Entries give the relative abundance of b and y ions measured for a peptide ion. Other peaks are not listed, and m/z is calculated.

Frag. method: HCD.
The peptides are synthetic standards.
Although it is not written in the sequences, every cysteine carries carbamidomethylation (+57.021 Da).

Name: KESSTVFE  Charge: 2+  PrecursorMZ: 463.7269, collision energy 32
148.060 [100] [y1]
295.129 [94] [y2]
632.325 [67] [b6]
533.257 [23] [b5]
258.145 [13] [b2]
779.393 [10] [b7]
345.177 [7] [b3]
432.209 [4] [b4]
495.245 [1] [y4]

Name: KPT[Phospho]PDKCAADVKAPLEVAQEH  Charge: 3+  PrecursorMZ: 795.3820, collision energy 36
922.463 [100] [y8]
156.077 [86] [y1]
226.155 [56] [b2]
993.500 [49] [y9]
484.215 [40] [y4]
583.283 [31] [y5]
285.119 [24] [y2]
461.735 [23] [y8(2+)]
712.326 [22] [y6]
413.178 [20] [y3]
1121.595 [20] [y10]
825.410 [18] [y7]
582.741 [17] [b10(2+)]
989.489 [12] [y18(2+)]
632.276 [11] [b11(2+)]
731.842 [11] [b13(2+)]
619.249 [9] [b5]
525.228 [8] [b9(2+)]
747.344 [8] [b6]
1164.475 [8] [b10]
1263.544 [8] [b11]
489.709 [7] [b8(2+)]
497.254 [6] [y9(2+)]

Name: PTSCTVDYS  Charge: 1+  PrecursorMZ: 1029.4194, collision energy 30
761.313 [100] [b7]
547.218 [44] [b5]
446.170 [43] [b4]
286.140 [32] [b3]
646.286 [30] [b6]
199.108 [22] [b2]
924.377 [13] [b8]
584.256 [5] [y5]
269.113 [4] [y2]

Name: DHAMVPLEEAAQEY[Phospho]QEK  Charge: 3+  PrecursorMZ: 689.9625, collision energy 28
554.239 [100] [b5]
764.376 [40] [b7]
975.382 [38] [y7]
776.286 [37] [y5]
893.419 [32] [b8]
447.213 [29] [b8(2+)]
511.734 [27] [b9(2+)]
647.244 [26] [y4]
1022.461 [25] [b9]
147.113 [23] [y1]
547.253 [20] [b10(2+)]
326.150 [19] [b6(2+)]
455.171 [12] [b4]
452.676 [9] [y6(2+)]
1046.419 [9] [y8]
904.345 [8] [y6]
1093.498 [7] [b10]
324.130 [5] [b3]

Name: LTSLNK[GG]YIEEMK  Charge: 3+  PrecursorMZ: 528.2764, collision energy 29
812.386 [100] [y6]
649.323 [95] [y5]
536.238 [85] [y4]
735.369 [58] [y11(2+)]
278.153 [54] [y2]
215.139 [53] [b2]
684.845 [45] [y10(2+)]
584.787 [39] [y8(2+)]
529.298 [38] [b5]
147.113 [36] [y1]
1168.567 [28] [y8]
407.196 [26] [y3]
641.329 [23] [y9(2+)]
1054.524 [23] [y7]
527.766 [21] [y7(2+)]
934.499 [13] [b7]
771.436 [10] [b6]
302.171 [6] [b3]
415.255 [4] [b4]

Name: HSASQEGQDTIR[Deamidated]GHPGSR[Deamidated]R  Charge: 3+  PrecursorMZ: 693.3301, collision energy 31
573.310 [100] [y5]
767.391 [59] [y7]
225.098 [51] [b2]
384.199 [33] [y7(2+)]
175.119 [18] [y1]
521.215 [16] [b10(2+)]
1041.423 [16] [b10]
927.446 [15] [y17(2+)]
640.269 [14] [b6]
970.962 [14] [y18(2+)]
940.375 [13] [b9]
924.476 [12] [y8]
1154.507 [12] [b11]
710.369 [11] [y6]
296.135 [10] [b3]
891.927 [9] [y16(2+)]
684.811 [8] [b13(2+)]
825.349 [8] [b8]
355.688 [7] [y6(2+)]
511.226 [7] [b5]
697.290 [7] [b7]
753.340 [7] [b14(2+)]
383.167 [6] [b4]
462.742 [4] [y8(2+)]
627.321 [4] [y11(2+)]
719.861 [4] [y13(2+)]
287.159 [3] [y5(2+)]
470.691 [3] [b9(2+)]
569.807 [3] [y10(2+)]
784.382 [3] [y14(2+)]
1368.614 [3] [b13]

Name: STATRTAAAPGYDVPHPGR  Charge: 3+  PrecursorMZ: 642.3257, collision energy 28
563.305 [100] [y5]
831.432 [85] [b9]
547.773 [36] [y10(2+)]
282.156 [26] [y5(2+)]
1263.596 [26] [b13]
329.193 [25] [y3]
760.395 [18] [b8]
777.400 [17] [y7]
798.892 [12] [b16(2+)]
997.485 [12] [y9]
1362.665 [12] [b14]
632.302 [10] [b13(2+)]
662.373 [10] [y6]
1094.538 [10] [y10]
985.506 [9] [b11]
574.788 [7] [b12(2+)]
233.630 [6] [y4(2+)]
331.690 [6] [y6(2+)]
493.257 [6] [b11(2+)]
583.291 [6] [y11(2+)]
681.836 [6] [b14(2+)]
940.464 [6] [y8]
416.220 [5] [b9(2+)]
470.735 [5] [y8(2+)]
175.119 [4] [y1]
466.252 [4] [y4]
361.172 [3] [b4]